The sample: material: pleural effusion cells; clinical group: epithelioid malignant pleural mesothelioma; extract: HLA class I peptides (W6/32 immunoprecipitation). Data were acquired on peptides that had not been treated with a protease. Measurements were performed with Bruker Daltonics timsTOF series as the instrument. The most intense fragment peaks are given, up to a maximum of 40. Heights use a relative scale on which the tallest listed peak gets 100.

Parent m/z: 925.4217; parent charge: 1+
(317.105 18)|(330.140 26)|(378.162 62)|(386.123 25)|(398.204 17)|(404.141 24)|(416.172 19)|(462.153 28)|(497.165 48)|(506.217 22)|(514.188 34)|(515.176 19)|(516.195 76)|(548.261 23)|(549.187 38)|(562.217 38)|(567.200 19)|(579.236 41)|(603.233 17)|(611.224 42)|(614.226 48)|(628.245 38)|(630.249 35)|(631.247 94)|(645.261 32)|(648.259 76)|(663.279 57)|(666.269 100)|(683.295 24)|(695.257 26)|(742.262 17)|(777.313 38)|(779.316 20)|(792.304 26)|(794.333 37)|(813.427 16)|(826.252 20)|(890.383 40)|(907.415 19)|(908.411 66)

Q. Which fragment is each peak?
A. y5 at 548.261, y6 at 663.279, b3 at 378.162, b5 at 579.236, b6 at 666.269, b7 at 794.333, b5-NH3 at 562.217, b6-H2O at 648.259, precursor-H2O at 907.415, internal DSN at 317.105, internal NSQ at 330.140, internal DSNS at 404.141

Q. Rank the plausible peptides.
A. VYDSNSQL (0.99)